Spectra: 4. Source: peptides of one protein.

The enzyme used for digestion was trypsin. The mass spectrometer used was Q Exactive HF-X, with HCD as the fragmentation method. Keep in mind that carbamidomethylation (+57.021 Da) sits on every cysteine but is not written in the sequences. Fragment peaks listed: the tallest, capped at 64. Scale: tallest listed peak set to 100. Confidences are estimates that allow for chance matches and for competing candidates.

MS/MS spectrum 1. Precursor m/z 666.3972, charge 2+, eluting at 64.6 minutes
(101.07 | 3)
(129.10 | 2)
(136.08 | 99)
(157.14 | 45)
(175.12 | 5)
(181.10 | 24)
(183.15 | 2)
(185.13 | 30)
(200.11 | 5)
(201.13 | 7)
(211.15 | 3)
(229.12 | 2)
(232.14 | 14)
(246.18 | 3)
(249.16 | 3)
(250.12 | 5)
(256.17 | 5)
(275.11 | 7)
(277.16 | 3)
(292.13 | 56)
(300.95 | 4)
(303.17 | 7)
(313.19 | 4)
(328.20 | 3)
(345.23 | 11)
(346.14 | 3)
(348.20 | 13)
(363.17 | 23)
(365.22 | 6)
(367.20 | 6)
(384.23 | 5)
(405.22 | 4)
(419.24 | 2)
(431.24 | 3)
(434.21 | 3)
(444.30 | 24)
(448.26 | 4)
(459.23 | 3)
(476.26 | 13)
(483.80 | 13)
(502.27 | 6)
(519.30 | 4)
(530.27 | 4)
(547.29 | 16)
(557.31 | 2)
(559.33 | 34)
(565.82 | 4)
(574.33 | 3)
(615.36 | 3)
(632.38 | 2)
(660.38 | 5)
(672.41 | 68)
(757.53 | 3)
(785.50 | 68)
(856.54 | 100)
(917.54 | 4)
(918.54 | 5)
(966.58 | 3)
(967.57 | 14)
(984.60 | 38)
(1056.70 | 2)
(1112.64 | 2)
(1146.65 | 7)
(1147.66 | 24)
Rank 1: ALYQAIIDVLGR
Confidence: 0.99
Fragment annotation: 175.12 is y1 | 232.14 is y2 | 345.23 is y3 | 444.30 is y4 | 559.33 is y5 | 672.41 is y6 | 785.50 is y7 | 856.54 is y8 | 984.60 is y9 | 1147.66 is y10 | 574.33 is y10²⁺ | 185.13 is b2 | 348.20 is b3 | 476.26 is b4 | 547.29 is b5 | 660.38 is b6 | 328.20 is y3-NH3 | 966.58 is y9-H2O | 967.57 is y9-NH3 | 483.80 is y9-H2O²⁺ | 565.82 is y10-NH3²⁺ | 459.23 is b4-NH3 | 530.27 is b5-NH3 | 157.14 is a2 | 448.26 is a4 | 519.30 is a5 | 632.38 is a6 | 200.11 is QA internal | 201.13 is ID-CO internal | 229.12 is ID internal | 249.16 is LY-CO internal | 277.16 is LY internal | 292.13 is YQ internal | 313.19 is QAI internal | 363.17 is YQA internal | 405.22 is LYQ internal | 101.07 is Imm-Q | 136.08 is Imm-Y

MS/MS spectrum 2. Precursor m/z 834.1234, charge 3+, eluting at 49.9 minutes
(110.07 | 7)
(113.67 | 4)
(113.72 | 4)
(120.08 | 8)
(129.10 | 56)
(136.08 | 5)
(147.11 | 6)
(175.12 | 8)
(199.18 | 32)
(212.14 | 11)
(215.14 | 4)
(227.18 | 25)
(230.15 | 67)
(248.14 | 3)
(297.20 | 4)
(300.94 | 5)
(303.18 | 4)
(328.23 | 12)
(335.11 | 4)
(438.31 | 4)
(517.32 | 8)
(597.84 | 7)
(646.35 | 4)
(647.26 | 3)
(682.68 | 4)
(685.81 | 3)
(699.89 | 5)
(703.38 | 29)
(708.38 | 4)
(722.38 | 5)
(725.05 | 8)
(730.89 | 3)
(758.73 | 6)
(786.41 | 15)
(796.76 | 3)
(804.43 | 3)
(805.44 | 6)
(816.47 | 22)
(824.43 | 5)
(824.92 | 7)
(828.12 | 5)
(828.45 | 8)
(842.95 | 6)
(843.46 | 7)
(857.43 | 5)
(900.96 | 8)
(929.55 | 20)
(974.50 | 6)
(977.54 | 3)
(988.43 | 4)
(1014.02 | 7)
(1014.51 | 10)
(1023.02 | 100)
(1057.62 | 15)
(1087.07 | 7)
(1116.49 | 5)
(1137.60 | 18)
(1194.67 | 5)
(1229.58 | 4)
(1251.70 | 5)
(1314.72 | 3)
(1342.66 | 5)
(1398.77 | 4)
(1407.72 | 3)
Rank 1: IITKPFSGEEFGHQLIGETIQR
Confidence: 0.99
Fragment annotation: 175.12 is y1 | 303.18 is y2 | 517.32 is y4 | 703.38 is y6 | 816.47 is y7 | 929.55 is y8 | 1057.62 is y9 | 1194.67 is y10 | 597.84 is y10²⁺ | 1251.70 is y11 | 1398.77 is y12 | 699.89 is y12²⁺ | 900.96 is y16²⁺ | 974.50 is y17²⁺ | 1023.02 is y18²⁺ | 1087.07 is y19²⁺ | 725.05 is y19³⁺ | 1137.60 is y20²⁺ | 758.73 is y20³⁺ | 227.18 is b2 | 328.23 is b3 | 722.38 is b13²⁺ | 786.41 is b14²⁺ | 842.95 is b15²⁺ | 1014.02 is y18-H2O²⁺ | 1014.51 is y18-NH3²⁺ | 438.31 is b4-H2O | 199.18 is a2 | 828.12 is prec-H2O³⁺ | 828.45 is prec-NH3³⁺ | 212.14 is TK-H2O internal | 215.14 is IT internal | 230.15 is TK internal | 110.07 is Imm-H | 120.08 is Imm-F | 843.46 is b15²⁺ isotope

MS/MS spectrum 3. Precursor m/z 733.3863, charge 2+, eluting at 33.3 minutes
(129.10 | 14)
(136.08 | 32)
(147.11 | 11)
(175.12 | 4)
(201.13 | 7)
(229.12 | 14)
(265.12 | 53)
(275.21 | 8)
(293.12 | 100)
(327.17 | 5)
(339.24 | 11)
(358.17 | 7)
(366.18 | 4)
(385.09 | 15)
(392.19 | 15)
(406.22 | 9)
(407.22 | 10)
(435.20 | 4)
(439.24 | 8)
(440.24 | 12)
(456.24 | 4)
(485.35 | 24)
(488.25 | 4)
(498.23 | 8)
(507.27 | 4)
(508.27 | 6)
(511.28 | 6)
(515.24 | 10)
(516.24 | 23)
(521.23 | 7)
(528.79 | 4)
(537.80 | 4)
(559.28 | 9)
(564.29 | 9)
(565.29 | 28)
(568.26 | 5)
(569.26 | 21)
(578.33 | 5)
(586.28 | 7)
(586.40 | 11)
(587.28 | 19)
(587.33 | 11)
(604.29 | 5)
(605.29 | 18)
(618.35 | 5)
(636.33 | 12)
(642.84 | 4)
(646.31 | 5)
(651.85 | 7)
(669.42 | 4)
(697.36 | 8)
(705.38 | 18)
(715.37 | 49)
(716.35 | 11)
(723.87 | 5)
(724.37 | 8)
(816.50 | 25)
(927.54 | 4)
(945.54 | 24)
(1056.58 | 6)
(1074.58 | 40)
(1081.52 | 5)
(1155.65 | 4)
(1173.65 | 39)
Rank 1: YEVEETETPLKK
Confidence: 0.99
Fragment annotation: 147.11 is y1 | 275.21 is y2 | 485.35 is y4 | 586.40 is y5 | 816.50 is y7 | 945.54 is y8 | 1074.58 is y9 | 537.80 is y9²⁺ | 1173.65 is y10 | 587.33 is y10²⁺ | 651.85 is y11²⁺ | 293.12 is b2 | 392.19 is b3 | 521.23 is b4 | 129.10 is y1-H2O | 1056.58 is y9-H2O | 528.79 is y9-H2O²⁺ | 578.33 is y10-H2O²⁺ | 642.84 is y11-H2O²⁺ | 265.12 is a2 | 201.13 is EV-CO internal | 229.12 is EV internal | 339.24 is PLK internal | 358.17 is EVE internal | 136.08 is Imm-Y

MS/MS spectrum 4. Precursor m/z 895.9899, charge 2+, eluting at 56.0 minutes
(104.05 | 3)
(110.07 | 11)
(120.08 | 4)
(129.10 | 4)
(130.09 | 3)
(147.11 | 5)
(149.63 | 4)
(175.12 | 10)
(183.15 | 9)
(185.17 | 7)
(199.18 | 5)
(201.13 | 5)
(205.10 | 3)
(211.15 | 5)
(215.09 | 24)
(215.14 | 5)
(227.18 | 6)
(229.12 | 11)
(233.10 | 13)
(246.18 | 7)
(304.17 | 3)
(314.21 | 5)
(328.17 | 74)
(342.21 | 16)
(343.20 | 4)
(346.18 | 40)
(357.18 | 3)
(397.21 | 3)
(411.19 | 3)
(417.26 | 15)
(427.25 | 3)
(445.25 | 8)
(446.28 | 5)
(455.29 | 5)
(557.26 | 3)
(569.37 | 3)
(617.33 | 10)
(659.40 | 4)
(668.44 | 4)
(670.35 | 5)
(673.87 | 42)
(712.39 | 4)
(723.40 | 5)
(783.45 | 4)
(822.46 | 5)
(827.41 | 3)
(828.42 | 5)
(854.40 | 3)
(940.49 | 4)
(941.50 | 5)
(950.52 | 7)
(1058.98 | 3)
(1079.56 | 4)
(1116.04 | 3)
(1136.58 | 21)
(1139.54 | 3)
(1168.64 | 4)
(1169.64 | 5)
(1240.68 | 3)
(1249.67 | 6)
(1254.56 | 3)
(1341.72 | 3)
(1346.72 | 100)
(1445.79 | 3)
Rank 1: MTLVPLGEQYNVTGIR
Confidence: 0.99
Fragment annotation: 175.12 is y1 | 446.28 is y4 | 659.40 is y6 | 822.46 is y7 | 950.52 is y8 | 1079.56 is y9 | 1136.58 is y10 | 1249.67 is y11 | 1346.72 is y12 | 673.87 is y12²⁺ | 1445.79 is y13 | 723.40 is y13²⁺ | 233.10 is b2 | 346.18 is b3 | 445.25 is b4 | 215.09 is b2-H2O | 328.17 is b3-H2O | 205.10 is a2 | 417.26 is a4 | 183.15 is PL-CO internal | 201.13 is VT internal | 211.15 is PL internal | 215.14 is TL internal | 314.21 is TLV internal | 397.21 is PLGE internal | 104.05 is Imm-M

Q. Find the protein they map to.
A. Formamidopyrimidine-DNA glycosylase (mutM, A0A7Z8CY35, Carnobacterium divergens).

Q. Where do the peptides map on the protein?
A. IITKPFSGEEFGHQLIGETIQR (33-54), YEVEETETPLKK (81-92), MTLVPLGEQYNVTGIR (117-132), ALYQAIIDVLGR (202-213).

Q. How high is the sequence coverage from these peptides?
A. 62 of its 286 residues (22%).